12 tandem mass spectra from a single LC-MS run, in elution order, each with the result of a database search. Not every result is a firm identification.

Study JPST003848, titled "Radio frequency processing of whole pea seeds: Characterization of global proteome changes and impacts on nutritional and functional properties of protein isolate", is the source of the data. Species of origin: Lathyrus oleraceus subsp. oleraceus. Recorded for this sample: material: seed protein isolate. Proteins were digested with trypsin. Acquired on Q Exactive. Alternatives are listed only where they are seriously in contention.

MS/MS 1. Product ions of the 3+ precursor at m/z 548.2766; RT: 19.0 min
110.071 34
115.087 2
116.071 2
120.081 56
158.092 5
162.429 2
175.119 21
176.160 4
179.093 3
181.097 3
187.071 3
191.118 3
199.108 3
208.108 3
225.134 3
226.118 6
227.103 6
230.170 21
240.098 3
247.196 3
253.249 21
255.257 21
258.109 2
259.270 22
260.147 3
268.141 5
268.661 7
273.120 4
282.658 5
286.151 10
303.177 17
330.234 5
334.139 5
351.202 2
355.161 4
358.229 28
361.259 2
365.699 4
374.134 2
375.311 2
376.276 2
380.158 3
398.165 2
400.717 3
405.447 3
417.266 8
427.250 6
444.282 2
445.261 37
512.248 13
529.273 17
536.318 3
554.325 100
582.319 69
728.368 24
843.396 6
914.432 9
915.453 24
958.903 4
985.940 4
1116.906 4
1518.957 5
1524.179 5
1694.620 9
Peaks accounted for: immonium H 110.07, immonium F 120.08, y(1)-17 158.09, y(1) 175.12, int AD 187.07, int PQ(deam)-28 199.11, int QP 226.12, int PQ(deam) 227.10, whole tag 230.17, int Q(deam)Q 258.11, b(3)-18^2 282.66, y(2)-17 286.15, y(2) 303.18, a(1) 330.23, int FAD 334.14, int QPQ(deam) 355.16, b(1) 358.23, b(5)^2 400.72, a(2) 417.27, b(2)-18 427.25, b(2) 445.26, y(4)-17 512.25, y(4) 529.27, a(3) 554.33, b(3) 582.32, y(6) 728.37, y(7) 843.40, y(8) 914.43, b(6) 915.45
ID: (tmt)-QSHFADAQPQ(deam)QR
Confidence: 95%

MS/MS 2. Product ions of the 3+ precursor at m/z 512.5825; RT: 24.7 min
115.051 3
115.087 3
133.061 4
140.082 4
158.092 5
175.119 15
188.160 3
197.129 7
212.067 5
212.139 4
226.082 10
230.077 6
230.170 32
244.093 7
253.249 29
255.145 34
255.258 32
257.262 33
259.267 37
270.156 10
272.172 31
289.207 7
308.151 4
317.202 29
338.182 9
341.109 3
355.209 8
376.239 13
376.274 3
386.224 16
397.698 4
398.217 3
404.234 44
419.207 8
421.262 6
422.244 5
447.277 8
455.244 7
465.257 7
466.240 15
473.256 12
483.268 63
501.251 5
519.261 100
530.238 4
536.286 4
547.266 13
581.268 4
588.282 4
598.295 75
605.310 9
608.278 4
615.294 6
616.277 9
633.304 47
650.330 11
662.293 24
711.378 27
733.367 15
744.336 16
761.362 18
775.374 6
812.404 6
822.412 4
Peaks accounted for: y(1)-17 158.09, y(1) 175.12, int N(deam)N 230.08, whole tag 230.17, int DQ 244.09, y(2)-17 255.15, y(2) 272.17, a(1) 289.21, b(1) 317.20, y(3)-64 355.21, a(2) 376.24, b(2)-18 386.22, b(2) 404.23, y(3) 419.21, y(4)-64 483.27, b(3)-18 501.25, b(3) 519.26, y(4)-17 530.24, y(4) 547.27, y(5)-64 598.30, a(4) 605.31, b(4)-18 615.29, b(4)-17 616.28, b(4) 633.30, y(5) 662.29, y(6)-64 711.38, a(5) 733.37, b(5)-17 744.34, b(5) 761.36, y(6) 775.37
ID: (tmt)-SSN(deam)NQLDQM(ox)PR
Confidence: 98%

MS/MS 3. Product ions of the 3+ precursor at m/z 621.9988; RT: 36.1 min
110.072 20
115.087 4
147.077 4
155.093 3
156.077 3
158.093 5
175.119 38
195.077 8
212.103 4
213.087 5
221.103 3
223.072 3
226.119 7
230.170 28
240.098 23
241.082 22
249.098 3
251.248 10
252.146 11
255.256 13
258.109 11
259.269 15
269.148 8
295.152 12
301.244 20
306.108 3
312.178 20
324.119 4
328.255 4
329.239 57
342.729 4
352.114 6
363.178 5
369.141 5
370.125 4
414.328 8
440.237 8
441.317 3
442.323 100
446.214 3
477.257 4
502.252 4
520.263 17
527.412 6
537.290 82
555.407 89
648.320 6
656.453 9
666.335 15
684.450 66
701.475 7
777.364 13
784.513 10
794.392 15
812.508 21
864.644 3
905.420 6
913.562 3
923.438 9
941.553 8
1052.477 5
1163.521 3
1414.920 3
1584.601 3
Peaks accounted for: immonium H 110.07, y(1)-17 158.09, y(1) 175.12, int PQ 226.12, whole tag 230.17, int EQ-18 240.10, int EQ 258.11, y(4)^2 269.15, y(2)-17 295.15, a(1) 301.24, y(2) 312.18, b(1) 329.24, int PQH 363.18, a(2) 414.33, y(3) 440.24, b(2) 442.32, y(4)-17 520.26, a(3) 527.41, y(4) 537.29, b(3) 555.41, y(5)-18 648.32, a(4) 656.45, y(5) 666.34, b(4) 684.45, y(6)-17 777.36, a(5) 784.51, y(6) 794.39, b(5) 812.51, y(7)-18 905.42, a(6) 913.56, y(7) 923.44, b(6) 941.55, y(8) 1052.48
ID: (tmt)-VLLEQQ(deam)EQEPQHR
Confidence: 99%

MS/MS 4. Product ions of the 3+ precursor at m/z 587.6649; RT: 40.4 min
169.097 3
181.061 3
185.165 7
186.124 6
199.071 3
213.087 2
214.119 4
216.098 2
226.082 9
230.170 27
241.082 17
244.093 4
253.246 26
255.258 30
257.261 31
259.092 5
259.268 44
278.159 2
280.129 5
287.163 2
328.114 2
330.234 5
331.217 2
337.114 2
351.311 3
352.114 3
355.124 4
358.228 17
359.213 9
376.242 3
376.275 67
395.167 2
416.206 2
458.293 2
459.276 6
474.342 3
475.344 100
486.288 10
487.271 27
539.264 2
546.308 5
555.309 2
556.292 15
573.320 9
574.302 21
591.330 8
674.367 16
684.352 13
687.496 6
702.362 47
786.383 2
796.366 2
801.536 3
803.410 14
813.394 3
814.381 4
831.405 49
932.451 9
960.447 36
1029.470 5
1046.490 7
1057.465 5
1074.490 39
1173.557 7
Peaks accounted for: int NV-28 186.12, int NV 214.12, int QS 216.10, int EN-18 226.08, whole tag 230.17, int Q(deam)E-18 241.08, int EN 244.09, int Q(deam)E 259.09, a(1) 330.23, b(1) 358.23, y(1) 376.28, a(2) 458.29, y(2) 475.34, b(2) 486.29, b(3)-18 555.31, b(3)-17 556.29, b(3) 573.32, a(4) 674.37, b(4)-18 684.35, y(4) 687.50, b(4) 702.36, y(5) 801.54, a(5) 803.41, b(5)-18 813.39, b(5)-17 814.38, b(5) 831.41, a(6) 932.45, b(6) 960.45, a(7) 1046.49, b(7)-17 1057.47, b(7) 1074.49, b(8) 1173.56
ID: (tmt)-QQSQ(deam)EENVIVK(tmt)
Confidence: 90%

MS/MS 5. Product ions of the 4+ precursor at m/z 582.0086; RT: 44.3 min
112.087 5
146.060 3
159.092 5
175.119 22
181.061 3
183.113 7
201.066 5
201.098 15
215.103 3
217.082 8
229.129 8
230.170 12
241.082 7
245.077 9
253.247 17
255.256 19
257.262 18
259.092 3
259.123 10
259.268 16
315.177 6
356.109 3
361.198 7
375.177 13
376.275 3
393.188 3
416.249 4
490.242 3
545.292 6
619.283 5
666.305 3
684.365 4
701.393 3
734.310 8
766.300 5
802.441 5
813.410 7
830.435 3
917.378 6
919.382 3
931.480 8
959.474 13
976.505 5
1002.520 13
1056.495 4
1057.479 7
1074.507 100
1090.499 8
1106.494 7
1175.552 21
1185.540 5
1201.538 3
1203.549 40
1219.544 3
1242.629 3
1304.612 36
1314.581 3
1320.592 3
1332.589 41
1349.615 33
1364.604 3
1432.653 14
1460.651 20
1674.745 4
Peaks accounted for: no assignments
ID: unknown

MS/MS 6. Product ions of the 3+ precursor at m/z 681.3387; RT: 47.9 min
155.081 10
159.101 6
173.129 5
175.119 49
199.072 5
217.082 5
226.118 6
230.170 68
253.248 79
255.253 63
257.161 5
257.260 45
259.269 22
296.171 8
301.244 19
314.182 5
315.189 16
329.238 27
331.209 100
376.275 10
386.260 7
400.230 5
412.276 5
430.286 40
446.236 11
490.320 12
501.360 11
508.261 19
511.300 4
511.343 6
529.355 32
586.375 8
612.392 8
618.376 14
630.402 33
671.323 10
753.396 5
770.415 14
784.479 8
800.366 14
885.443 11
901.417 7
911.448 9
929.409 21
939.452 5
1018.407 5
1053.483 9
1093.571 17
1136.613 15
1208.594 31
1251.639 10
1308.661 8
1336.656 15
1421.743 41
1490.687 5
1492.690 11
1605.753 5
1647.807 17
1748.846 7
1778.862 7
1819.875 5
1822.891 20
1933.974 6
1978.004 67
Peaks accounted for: y(1) 175.12, int PGA 226.12, whole tag 230.17, y(2)-17 257.16, a(1) 301.24, y(3)-17 314.18, b(1) 329.24, y(3) 331.21, b(2)-18 412.28, b(2) 430.29, y(4) 446.24, a(3) 501.36, b(3)-18 511.34, b(3) 529.36, b(4)-18 612.39, b(4) 630.40, y(7)-64 770.42, b(6) 784.48, y(8)-64 885.44, b(9) 1093.57, b(10) 1208.59, a(11) 1308.66, b(11) 1336.66, b(14)-64 1647.81
ID: (tmt)-VTVTPGATDDQIM(ox)DGVR with a sodium ion in place of a proton (+21.982 Da) (unlocalised)
Confidence: 90%

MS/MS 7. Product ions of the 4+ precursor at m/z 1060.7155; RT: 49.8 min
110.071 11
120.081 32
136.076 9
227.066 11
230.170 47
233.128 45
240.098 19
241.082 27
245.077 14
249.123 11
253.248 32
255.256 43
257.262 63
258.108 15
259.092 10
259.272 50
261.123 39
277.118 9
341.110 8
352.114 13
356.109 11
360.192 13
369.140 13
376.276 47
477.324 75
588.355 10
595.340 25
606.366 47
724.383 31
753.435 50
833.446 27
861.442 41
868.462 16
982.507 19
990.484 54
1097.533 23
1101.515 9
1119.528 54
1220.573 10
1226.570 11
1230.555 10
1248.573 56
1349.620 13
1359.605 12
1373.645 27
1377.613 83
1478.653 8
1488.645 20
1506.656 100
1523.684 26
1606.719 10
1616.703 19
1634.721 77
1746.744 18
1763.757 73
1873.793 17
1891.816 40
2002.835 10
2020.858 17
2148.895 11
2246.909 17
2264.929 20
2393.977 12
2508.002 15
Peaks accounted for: immonium H 110.07, immonium F 120.08, immonium Y 136.08, int ED-18 227.07, whole tag 230.17, int PY-28 233.13, int EQ-18 240.10, int EE-18 241.08, int ED 245.08, int FE-28 249.12, int EQ 258.11, int EE 259.09, int PY 261.12, int FE 277.12, int PYV 360.19, y(1) 376.28, y(2) 477.32, y(3)-18 588.36, b(2) 595.34, y(3) 606.37, b(3) 724.38, y(4) 753.44, a(4) 833.45, b(4) 861.44, y(5) 868.46, y(6) 982.51, b(5) 990.48, y(7) 1097.53, b(6)-18 1101.52, b(6) 1119.53, a(7) 1220.57, y(8) 1226.57, b(7)-18 1230.56, b(7) 1248.57, a(8) 1349.62, b(8)-18 1359.61, y(9) 1373.65, b(8) 1377.61, a(9) 1478.65, b(9)-18 1488.65, b(9) 1506.66, a(10) 1606.72, b(10)-18 1616.70, b(10) 1634.72, b(11)-17 1746.74, b(11) 1763.76, b(12)-18 1873.79, b(12) 1891.82, b(13)-18 2002.84, b(13) 2020.86, b(15)-18 2246.91, b(15) 2264.93, b(16) 2393.98, b(17) 2508.00
ID: (tmt)-HK(succ)EHEEEEEQEQEEDENPYVFEDNDFETK(tmt)
Confidence: 90%

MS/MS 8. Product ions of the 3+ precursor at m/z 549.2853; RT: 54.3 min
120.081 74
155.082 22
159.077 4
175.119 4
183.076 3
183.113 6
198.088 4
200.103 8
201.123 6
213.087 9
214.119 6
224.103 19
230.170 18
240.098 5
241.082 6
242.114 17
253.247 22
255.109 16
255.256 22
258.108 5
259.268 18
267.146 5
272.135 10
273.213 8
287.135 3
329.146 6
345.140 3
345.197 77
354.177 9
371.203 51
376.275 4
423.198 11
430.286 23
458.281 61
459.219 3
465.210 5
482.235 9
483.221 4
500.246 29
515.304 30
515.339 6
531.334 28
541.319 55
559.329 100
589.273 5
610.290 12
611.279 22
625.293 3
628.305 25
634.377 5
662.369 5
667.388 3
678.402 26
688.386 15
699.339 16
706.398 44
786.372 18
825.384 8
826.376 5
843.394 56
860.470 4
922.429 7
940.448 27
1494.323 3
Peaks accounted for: immonium F 120.08, int PG 155.08, int SA 159.08, y(1) 175.12, int AQ 200.10, whole tag 230.17, int QE-18 240.10, y(4)-17^2 242.11, y(2)-17 255.11, int QE 258.11, y(2) 272.14, int SAQ 287.14, int AQE 329.15, b(1) 345.20, y(3)-17 354.18, y(3) 371.20, a(2) 430.29, b(2) 458.28, y(4)-18 482.24, y(4)-17 483.22, y(4) 500.25, a(3) 531.33, b(3)-18 541.32, b(3) 559.33, y(5)-18 610.29, y(5)-17 611.28, y(5) 628.31, a(4) 678.40, b(4)-18 688.39, y(6) 699.34, b(4) 706.40, y(7) 786.37, y(8)-18 825.38, y(8)-17 826.38, y(8) 843.39, b(6) 860.47, y(9)-18 922.43, y(9) 940.45
ID: (tmt)-DLTFPGSAQEVD(-h2o)R
Confidence: 90%

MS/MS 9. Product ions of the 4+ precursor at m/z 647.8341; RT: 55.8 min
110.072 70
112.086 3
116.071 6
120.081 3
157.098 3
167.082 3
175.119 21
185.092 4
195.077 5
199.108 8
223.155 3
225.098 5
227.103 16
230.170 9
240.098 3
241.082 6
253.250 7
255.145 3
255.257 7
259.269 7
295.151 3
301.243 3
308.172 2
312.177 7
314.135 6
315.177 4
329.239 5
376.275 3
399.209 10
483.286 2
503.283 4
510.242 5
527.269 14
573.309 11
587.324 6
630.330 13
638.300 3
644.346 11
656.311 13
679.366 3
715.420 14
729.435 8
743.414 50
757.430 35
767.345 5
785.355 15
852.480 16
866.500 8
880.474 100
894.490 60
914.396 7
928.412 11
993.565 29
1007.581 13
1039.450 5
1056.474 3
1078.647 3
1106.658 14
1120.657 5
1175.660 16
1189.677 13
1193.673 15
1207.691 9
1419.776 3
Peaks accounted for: no assignments
ID: no reliable match

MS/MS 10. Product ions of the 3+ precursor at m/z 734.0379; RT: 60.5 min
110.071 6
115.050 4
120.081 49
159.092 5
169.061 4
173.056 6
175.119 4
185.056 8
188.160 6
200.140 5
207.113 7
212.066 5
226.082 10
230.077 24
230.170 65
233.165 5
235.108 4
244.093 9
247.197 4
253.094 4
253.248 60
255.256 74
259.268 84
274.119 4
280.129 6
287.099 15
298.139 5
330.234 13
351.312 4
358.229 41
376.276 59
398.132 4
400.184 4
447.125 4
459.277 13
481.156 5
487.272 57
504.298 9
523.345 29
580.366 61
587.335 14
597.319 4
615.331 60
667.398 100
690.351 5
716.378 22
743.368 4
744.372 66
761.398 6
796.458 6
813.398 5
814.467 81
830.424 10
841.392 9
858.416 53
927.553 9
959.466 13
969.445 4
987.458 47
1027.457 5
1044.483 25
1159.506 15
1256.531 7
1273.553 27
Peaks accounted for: immonium F 120.08, int GN(deam) 173.06, int FS-28 207.11, int EN-18 226.08, int N(deam)N 230.08, whole tag 230.17, int FS 235.11, int EN 244.09, int GN(deam)N 287.10, a(1) 330.23, b(1) 358.23, y(1) 376.28, int GN(deam)NI 400.18, a(2) 459.28, b(2) 487.27, y(2) 523.35, y(3) 580.37, a(3) 587.34, b(3)-18 597.32, b(3) 615.33, y(4) 667.40, a(4) 716.38, b(4) 744.37, y(5)-18 796.46, y(5) 814.47, a(5) 830.42, b(5)-17 841.39, b(5) 858.42, y(6) 927.55, a(6) 959.47, b(6)-18 969.45, b(6) 987.46, b(7)-17 1027.46, b(7) 1044.48, b(8) 1159.51, b(9)-17 1256.53, b(9) 1273.55
ID: (tmt)-QEQENEGN(deam)NIFSGFK(tmt)
Confidence: 95%
Runners-up: (tmt)-QEQENEGNN(deam)IFSGFK(tmt) (prob. 5%)
Localization is not certain.

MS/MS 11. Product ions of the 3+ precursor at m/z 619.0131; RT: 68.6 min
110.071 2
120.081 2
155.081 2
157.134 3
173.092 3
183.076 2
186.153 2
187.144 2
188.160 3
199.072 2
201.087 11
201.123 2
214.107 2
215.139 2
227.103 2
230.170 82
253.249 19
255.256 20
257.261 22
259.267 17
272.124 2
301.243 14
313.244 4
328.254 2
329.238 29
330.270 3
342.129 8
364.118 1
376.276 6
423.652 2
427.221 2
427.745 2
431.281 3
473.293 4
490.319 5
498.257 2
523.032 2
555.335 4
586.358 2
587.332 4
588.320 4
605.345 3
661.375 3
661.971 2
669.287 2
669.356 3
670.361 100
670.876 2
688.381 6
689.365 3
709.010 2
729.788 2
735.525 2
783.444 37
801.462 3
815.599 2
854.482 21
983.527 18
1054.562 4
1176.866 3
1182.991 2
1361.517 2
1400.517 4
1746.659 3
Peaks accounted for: int AE-28 173.09, int AE-18 183.08, int T(-h2o)D 199.07, int AE 201.09, int PE 227.10, whole tag 230.17, int AEA 272.12, a(1) 301.24, b(1) 329.24, int PED 342.13, y(1) 376.28, y(6)-18^2 427.75, y(2)-17 473.29, y(2) 490.32, b(3) 555.34, y(3)-18 587.33, y(3)-17 588.32, y(3) 605.35, b(4) 670.36, y(4) 688.38, b(5) 783.44, y(5) 801.46, b(6) 854.48, b(7) 983.53, b(8) 1054.56
ID: (tmt)-VPEDLAEAIT(-h2o)DNK(tmt)
Confidence: 85%
Runners-up: none of these (prob. 15%)

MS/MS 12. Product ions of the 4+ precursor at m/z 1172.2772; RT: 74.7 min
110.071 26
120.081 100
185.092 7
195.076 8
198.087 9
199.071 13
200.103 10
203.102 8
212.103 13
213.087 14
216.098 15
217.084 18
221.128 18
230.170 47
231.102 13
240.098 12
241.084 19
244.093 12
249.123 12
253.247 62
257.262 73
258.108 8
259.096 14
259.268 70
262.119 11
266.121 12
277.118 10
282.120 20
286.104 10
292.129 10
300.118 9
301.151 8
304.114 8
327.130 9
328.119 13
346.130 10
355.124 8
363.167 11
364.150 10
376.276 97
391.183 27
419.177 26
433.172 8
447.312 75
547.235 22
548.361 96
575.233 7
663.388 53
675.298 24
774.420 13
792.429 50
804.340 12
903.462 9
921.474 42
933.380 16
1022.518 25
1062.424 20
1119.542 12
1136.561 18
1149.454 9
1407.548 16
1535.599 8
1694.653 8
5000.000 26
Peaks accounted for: immonium H 110.07, immonium F 120.08, int NT-18 198.09, int ES-18 199.07, int AQ 200.10, int NT 216.10, int ES 217.08, int TF-28 221.13, whole tag 230.17, int QE-18 240.10, int NE 244.09, int TF 249.12, int QE 258.11, int FN 262.12, int EF 277.12, b(3) 282.12, int SSE-18 286.10, int SGF 292.13, int NSV 301.15, int SSE 304.11, int TFN 363.17, int SEF 364.15, y(1) 376.28, a(4) 391.18, b(4) 419.18, y(2) 447.31, b(5) 547.24, y(3) 548.36, b(10)^2 575.23, y(4) 663.39, b(6) 675.30, y(5)-18 774.42, y(5) 792.43, b(7) 804.34, y(6)-18 903.46, y(6) 921.47, b(8) 933.38, y(7) 1022.52, b(9) 1062.42, y(8)-17 1119.54, y(8) 1136.56, b(10) 1149.45, b(12) 1407.55, b(13) 1535.60
ID: SGHHQQEEESEEQNEGNSVLSGFSSEFLAQTFNTEEDTAK(tmt)
Confidence: 90%